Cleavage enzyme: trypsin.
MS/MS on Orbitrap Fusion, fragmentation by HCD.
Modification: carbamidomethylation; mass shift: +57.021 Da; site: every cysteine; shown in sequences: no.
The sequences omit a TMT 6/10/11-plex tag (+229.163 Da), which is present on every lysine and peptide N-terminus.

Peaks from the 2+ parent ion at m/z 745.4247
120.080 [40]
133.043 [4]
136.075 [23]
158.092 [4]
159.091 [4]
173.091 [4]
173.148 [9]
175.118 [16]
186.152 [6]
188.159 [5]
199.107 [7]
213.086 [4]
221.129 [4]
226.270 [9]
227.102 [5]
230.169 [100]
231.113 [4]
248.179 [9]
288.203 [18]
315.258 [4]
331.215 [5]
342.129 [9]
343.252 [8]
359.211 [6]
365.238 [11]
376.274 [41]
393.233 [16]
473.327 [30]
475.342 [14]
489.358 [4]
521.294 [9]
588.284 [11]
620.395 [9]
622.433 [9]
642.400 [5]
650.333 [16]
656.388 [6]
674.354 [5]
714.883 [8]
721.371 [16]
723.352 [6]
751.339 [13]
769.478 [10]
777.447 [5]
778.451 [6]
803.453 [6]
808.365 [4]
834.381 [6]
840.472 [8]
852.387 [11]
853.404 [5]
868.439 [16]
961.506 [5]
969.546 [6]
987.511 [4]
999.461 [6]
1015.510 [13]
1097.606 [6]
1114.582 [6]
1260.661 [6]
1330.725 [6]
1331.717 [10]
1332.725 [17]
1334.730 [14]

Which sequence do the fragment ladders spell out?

The precursor at m/z 745.4247 with charge 2+ has a neutral mass of 1488.835 Da.

y-ion ladder, read starting at the C-terminus, from H2O plus a proton (19.018):
y1 376.274: +357.256 = K(+229.16)
y2 475.342: +99.068 = V
y4 769.478: +294.136 = a mass that would fit F + F
y6 969.546: +200.068 = a gap (could be A + E, in either order)
y7 1097.606: +128.060 = Q
Spacing between the final y ion and MH+: 392.24 = Y with the terminal +229.16

Starting from a proton (1.007), the b series reads from the N-terminus:
b1 393.233: +392.226 = Y with the terminal +229.16
b2 521.294: +128.061 = Q
b3 650.333: +129.039 = E
b4 721.371: +71.038 = A
b5 868.439: +147.068 = F
b6 1015.510: +147.071 = F
b7 1114.582: +99.072 = V
Beyond the last b ion, up to the whole peptide (MH+, less water): 357.25 = K(+229.16)

The peptide assignment is YQEAFFVK, for which the calculated mass is 1488.838 Da.

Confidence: secure
Peak annotations: immonium F (120.080); immonium Y (136.075); intact tag (230.169); a1 (365.238); y1 (376.274); b1 (393.233); y2 (475.342); b2 (521.294); b3 (650.333); b4 (721.371); y4 (769.478); b5 (868.439); y6 (969.546); a6 (987.511); b6 (1015.510); y7 (1097.606); b7 (1114.582)